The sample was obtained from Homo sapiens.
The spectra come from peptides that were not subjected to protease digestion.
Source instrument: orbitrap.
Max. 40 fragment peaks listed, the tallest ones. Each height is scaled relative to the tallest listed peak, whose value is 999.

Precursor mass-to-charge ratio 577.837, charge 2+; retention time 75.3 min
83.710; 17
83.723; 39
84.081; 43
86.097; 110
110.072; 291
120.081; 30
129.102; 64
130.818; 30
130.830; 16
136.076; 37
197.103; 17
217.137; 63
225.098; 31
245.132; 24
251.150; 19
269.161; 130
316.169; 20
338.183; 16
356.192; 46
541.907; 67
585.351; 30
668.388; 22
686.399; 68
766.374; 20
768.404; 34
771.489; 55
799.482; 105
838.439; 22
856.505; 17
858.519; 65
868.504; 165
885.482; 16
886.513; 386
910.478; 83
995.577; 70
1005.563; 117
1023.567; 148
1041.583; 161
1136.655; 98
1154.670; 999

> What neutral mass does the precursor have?
From (m/z − 1.00728) × 2 we get 1153.659 Da.

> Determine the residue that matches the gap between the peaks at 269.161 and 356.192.
Observed difference: 87.031. Matching residue: serine (S). Residue mass: 87.032.

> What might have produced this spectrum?
RLPAFTLSHL [near certain]

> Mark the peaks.
1154.670	p
886.513	b(8)
110.072	imm H
868.504	b(8)-H2O
1023.567	b(9)
269.161	y(2)
1005.563	b(9)-H2O
86.097	imm L/I
799.482	b(7)
995.577	a(9)
686.399	b(6)
858.519	a(8)
771.489	a(7)
356.192	y(3)
225.098	internal SH
585.351	b(5)
120.081	imm F
668.388	b(6)-H2O
251.150	y(2)-H2O
197.103	internal SH-CO
338.183	y(3)-H2O
885.482	y(8)